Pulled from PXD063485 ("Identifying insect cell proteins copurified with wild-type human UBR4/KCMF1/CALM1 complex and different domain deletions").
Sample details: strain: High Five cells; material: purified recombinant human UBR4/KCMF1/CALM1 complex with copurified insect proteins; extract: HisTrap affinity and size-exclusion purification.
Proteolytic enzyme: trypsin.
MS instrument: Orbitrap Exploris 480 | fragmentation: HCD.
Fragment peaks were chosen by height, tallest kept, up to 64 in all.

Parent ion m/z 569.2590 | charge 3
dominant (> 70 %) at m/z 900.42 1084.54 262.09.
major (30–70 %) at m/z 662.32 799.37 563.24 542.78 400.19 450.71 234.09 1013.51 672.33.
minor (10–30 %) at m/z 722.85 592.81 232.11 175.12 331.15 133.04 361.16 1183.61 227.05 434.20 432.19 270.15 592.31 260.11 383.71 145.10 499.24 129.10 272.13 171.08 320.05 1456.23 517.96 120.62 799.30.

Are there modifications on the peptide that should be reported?
Yes (carbamidomethylation on C2 and carbamidomethylation on C4).

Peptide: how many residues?
It has 15 residues.

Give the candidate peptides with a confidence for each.
TC(cam)TC(cam)VAITHVESGDR
Estimated confidence: near certain

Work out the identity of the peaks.
y1 175.12, y4 434.20, y5 563.24, y6 662.32, y7 799.37, y7++ 400.19, y8 900.42, y8++ 450.71, y9 1013.51, y10 1084.54, y10++ 542.78, y11 1183.61, y11++ 592.31, y12++ 672.33, y13++ 722.85, b2 262.09, a2 234.09, C(cam)V-CO internal 232.11, C(cam)V internal 260.11, C(cam)VA internal 331.15, TC(cam)V internal 361.16, TC(cam)VA internal 432.19, immonium C(cam) 133.04

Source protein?
60S ribosomal protein L7a (LOC113494564, A0A7E5VKL9), residues 200 to 214.

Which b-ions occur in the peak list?
b2.